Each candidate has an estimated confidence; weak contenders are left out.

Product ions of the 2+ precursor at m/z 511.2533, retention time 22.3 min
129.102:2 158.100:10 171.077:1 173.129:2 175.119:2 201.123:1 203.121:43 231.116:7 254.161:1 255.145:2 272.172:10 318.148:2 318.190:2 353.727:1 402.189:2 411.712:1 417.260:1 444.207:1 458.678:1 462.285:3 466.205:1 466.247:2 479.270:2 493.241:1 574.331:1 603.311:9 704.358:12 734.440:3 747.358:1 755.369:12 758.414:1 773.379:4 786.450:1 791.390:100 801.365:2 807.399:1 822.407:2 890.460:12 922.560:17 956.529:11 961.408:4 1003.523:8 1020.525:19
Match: MVSTTTEPR 99%
Mods: none
Calculated monoisotopic mass: 1020.4910 Da
Precursor mass error: +1.0 ppm
Intensity explained: 63%
Cleavages seen: 6 of 8
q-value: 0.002
Source protein: Phospholipid-transporting ATPase VB (ATP10B, O94823)
Location: 594-602
Taxon: Homo sapiens
Neutral mass: 1020.492 Da
Order not fixed by the main ion series: T5-E7
Peak assignments:
| m/z | ion |
|---|---|
| 791.390 | y7 |
| 203.121 | a2 |
| 704.358 | y6 |
| 890.460 | y8 |
| 272.172 | y2 |
| 603.311 | y5 |
| 231.116 | b2 |
| 773.379 | y7-18 |
| 318.148 | b3 |
| 255.145 | y2-17 |
| 175.119 | y1 |
| 254.161 | y2-18 |

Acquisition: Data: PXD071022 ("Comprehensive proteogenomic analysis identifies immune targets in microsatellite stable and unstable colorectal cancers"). Organism(s): Homo sapiens. Sample details: material: primary tumor tissue (colon); clinical group: colorectal adenocarcinoma; extract: HLA class I peptides (W6/32 immunoprecipitation). These are peptides measured without any protease digest. The mass spectrometer used for acquisition was Orbitrap Ascend.